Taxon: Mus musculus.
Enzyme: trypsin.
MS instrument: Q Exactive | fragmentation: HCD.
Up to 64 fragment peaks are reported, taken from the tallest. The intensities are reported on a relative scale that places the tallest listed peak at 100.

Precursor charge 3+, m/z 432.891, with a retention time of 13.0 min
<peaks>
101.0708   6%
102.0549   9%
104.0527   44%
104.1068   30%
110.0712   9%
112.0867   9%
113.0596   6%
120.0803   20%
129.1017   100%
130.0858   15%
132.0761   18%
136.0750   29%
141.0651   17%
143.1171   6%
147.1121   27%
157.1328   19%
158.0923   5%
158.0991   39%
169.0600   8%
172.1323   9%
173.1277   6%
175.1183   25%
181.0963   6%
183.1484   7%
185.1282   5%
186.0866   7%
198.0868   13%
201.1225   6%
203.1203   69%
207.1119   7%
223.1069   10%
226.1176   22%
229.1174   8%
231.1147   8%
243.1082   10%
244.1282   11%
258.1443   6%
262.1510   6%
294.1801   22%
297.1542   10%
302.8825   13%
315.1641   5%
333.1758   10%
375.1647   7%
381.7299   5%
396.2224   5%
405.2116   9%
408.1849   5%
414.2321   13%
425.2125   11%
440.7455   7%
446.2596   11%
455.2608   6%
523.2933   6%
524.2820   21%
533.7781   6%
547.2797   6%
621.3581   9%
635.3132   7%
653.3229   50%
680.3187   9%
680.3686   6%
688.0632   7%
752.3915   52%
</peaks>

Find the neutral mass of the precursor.
It comes to 1295.651 Da, via (m/z − 1.00728) × 3.

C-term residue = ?
Arginine, i.e. R.

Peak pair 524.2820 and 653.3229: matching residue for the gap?
They sit 129.0409 apart, and that matches glutamate (E) (residue mass 129.0426).

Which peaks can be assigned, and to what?
Imm-E = 102.0549, Imm-M = 104.0527, Imm-R-NH3 = 112.0867, Imm-Y = 136.0750, y1-NH3 = 158.0923, y1 = 175.1183, a2 = 203.1203, b2 = 231.1147, y2 = 262.1510, internal-ADK = 315.1641, y3-NH3 = 408.1849, internal-VADK = 414.2321, y3 = 425.2125, y7^2+ = 440.7455, y4 = 524.2820, y9^2+ = 533.7781, y5-H2O = 635.3132, y5 = 653.3229, y6 = 752.3915

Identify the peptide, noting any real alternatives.
1. MVADKVEVYSR, confident, 99%

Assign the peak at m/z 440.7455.
The signal at m/z 440.7455 corresponds to y7^2+, namely the last 7 residues (KVEVYSR), charge 2+.

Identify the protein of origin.
Heat shock protein 75 kDa, mitochondrial (Trap1, Q9CQN1), residues 212 to 222.